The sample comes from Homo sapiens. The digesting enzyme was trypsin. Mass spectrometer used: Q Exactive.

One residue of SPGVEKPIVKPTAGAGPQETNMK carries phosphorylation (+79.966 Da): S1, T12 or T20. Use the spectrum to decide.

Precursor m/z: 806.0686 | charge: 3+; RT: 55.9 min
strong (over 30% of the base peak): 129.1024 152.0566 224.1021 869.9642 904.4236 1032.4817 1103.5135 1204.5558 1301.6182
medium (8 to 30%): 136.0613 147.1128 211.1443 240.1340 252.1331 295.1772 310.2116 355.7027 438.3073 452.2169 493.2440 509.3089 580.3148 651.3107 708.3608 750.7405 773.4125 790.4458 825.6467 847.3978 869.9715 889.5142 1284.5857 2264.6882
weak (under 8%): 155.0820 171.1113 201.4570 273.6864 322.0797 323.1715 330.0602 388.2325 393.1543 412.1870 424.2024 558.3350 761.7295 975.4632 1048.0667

Compatible with y17++ at 869.9642, y12+ at 1204.5558 and y13+ at 1301.6182: S1. Not compatible: T12. y8+ at 904.4236, y10+ at 1032.4817 and y13+ at 1301.6182 can be explained by S1 but not by T20. The position is S1, as in S[+79.9663]PGVEKPIVKPTAGAGPQETNMK.

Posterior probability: 0.99
Peak identities:
y1+	147.1128
y4+	493.2440
y7+	847.3978
y7++	424.2024
y8+	904.4236
y9+	975.4632
y10+	1032.4817
y11+	1103.5135
y12+	1204.5558
y13+	1301.6182
y13++	651.3107
y17++	869.9642
y20++	1048.0667
b3+	322.0797
y1-H2O+	129.1024
y13-NH3+	1284.5857
b3-H3PO4+	224.1021
b4-H3PO4+	323.1715
b5-H3PO4+	452.2169
b6-H3PO4+	580.3148
b8-H3PO4+	790.4458
b9-H3PO4+	889.5142
b10-H3PO4++	509.3089
p-H3PO4+++	773.4125
internal PG	155.0820
internal PI	211.1443
internal PIV	310.2116
internal KPIV	438.3073